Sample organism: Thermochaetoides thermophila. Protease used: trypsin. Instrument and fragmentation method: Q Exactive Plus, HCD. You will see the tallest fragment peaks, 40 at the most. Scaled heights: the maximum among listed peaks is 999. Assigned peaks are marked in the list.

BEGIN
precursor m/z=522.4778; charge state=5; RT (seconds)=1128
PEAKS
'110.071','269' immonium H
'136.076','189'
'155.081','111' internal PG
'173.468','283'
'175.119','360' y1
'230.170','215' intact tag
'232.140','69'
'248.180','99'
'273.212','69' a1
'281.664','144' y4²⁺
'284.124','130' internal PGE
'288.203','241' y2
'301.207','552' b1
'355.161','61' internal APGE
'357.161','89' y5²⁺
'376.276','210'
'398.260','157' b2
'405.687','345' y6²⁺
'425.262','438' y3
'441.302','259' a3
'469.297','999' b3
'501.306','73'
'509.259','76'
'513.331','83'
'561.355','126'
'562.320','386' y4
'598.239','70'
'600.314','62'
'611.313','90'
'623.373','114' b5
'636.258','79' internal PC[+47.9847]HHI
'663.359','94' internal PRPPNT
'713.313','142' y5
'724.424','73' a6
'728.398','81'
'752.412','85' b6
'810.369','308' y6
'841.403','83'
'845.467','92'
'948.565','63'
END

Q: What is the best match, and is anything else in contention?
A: {"[+229.1629]-APAPGEAPRPPNTVTIPC[+47.9847]HHIR": "90%"}

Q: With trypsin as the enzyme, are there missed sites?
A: No missed sites.

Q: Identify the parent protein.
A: Putative woronin body protein (CTHT_0014000, G0S1L2, Chaetomium thermophilum), residues 370 to 391.

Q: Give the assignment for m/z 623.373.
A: The signal at m/z 623.373 is annotated b5: the first 5 residues (APAPG), charge 1+.